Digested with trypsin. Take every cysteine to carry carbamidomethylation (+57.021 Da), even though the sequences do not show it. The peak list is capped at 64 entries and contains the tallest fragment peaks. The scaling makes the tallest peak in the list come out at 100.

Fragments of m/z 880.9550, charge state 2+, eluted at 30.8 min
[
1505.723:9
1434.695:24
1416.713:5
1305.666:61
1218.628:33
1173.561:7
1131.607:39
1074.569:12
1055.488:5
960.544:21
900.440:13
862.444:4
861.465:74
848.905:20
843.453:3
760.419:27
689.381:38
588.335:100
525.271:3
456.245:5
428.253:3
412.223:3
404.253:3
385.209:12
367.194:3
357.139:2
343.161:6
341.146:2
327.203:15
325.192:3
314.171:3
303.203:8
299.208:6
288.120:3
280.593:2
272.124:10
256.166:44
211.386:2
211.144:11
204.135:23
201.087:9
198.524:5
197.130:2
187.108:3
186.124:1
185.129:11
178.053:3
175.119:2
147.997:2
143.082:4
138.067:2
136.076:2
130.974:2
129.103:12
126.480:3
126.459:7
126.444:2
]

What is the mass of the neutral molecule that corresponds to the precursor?
1759.895 Da, calculated as (m/z − 1.00728) × 2.

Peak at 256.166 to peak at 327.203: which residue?
Taking the difference yields 71.037, in agreement with alanine (A), residue mass 71.037.

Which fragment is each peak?
204.135 y2 | 303.203 y3 | 404.253 y4 | 588.335 y6 | 689.381 y7 | 760.419 y8 | 861.465 y9 | 960.544 y10 | 1074.569 y11 | 1131.607 y12 | 1218.628 y13 | 1305.666 y14 | 1434.695 y15 | 1505.723 y16 | 143.082 b2 | 256.166 b3 | 327.203 b4 | 456.245 b5 | 900.440 b10 | 1173.561 b13 | 129.103 y1-H2O | 186.124 y2-H2O | 187.108 y2-NH3 | 843.453 y9-H2O | 1416.713 y15-H2O | 525.271 b6-H2O | 1055.488 b12-NH3 | 299.208 a4 | 428.253 a5 | 185.129 int AL | 201.087 int AE | 288.120 int AES | 314.171 int LAE | 385.209 int ALAE

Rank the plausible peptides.
AALAESSGNVTATPSTVGK (confident, 99%)

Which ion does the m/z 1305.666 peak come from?
The ion y14 gives the peak at m/z 1305.666; it corresponds to the last 14 residues (SSGNVTATPSTVGK), charge 1+.